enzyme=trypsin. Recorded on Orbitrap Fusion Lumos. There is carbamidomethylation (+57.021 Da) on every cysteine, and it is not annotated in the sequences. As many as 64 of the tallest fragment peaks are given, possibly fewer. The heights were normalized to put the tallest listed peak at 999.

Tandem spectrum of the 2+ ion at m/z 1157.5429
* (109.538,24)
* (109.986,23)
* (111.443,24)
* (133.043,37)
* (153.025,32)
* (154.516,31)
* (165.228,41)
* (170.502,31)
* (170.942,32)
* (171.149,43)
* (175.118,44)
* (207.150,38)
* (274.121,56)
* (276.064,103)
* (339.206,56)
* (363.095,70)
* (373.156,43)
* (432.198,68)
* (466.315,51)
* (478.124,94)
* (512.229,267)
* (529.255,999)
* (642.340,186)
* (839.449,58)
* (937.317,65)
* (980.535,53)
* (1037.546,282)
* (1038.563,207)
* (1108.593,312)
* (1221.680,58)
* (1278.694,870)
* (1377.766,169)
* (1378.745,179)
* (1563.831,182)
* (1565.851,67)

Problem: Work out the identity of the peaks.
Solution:
y1: 175.118
y3: 432.198
y4: 529.255
y5: 642.340
y8: 980.535
y9: 1037.546
y10: 1108.593
y11: 1221.680
y12: 1278.694
y13: 1377.766
y14: 1563.831
b2: 276.064
b3: 363.095
b4: 478.124
b7: 937.317
y4-NH3: 512.229
a1: 133.043
CL internal: 274.121

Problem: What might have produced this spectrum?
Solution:
#1 CDSDCLWVGLAGPQILPPCR 99%